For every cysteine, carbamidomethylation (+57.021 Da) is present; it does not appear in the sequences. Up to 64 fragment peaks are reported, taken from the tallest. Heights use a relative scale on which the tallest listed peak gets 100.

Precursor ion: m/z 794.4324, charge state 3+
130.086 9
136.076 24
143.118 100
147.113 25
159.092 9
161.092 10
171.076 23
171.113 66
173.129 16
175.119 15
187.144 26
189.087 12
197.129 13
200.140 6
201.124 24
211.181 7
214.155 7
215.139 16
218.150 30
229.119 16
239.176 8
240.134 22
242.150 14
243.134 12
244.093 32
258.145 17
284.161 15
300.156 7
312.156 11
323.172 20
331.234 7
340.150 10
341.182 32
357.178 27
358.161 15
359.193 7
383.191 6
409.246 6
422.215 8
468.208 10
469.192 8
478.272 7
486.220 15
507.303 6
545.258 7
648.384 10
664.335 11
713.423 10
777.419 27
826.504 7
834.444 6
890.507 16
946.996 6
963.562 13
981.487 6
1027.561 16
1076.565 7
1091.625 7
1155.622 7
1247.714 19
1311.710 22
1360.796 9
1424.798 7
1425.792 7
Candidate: GLSTLQDIEIGVQHILADM(ox)IAK (0.99)
Modifications: oxidation on M19; Mass error: +3.4 ppm; Intensity explained: 80%; Cleavages seen: 14 of 21; Source protein: S1 RNA-binding domain-containing protein 1 (SRBD1, Q8N5C6); Protein's organism: Homo sapiens; Observed mass: 2380.275 Da
Ions assigned: y1 (147.113); y2 (218.150); y3 (331.234); y4 (478.272); y6 (664.335); y7 (777.419); y8 (890.507); y9 (1027.561); y10 (1155.622); y12 (1311.710); y13 (1424.798); b2 (171.113); b3 (258.145); b4 (359.193); y1-NH3 (130.086); y2-H2O (200.140); y2-NH3 (201.124); y7-CH4SO (713.423); y8-CH4SO (826.504); y9-CH4SO (963.562); y10-CH4SO (1091.625); y12-CH4SO (1247.714); y13-CH4SO (1360.796); y17-NH3²⁺ (946.996); b3-H2O (240.134); b4-H2O (341.182); a2 (143.118); int. ST-CO (161.092); int. ST-H2O (171.076); int. TL-CO (187.144); int. ST (189.087); int. TL-H2O (197.129); int. LQ-CO (214.155); int. TL (215.139); int. DI (229.119); int. LQ (242.150); int. IE (243.134); int. QD (244.093); int. EIG (300.156); int. DIE-H2O (340.150); int. LQD (357.178); int. DIE (358.161); int. GVQH (422.215); int. QDIE (486.220); y13 M+1 (1425.792)

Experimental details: The sample was prepared from Homo sapiens. The proteins were cleaved with trypsin. Peptide fragmentation: HCD.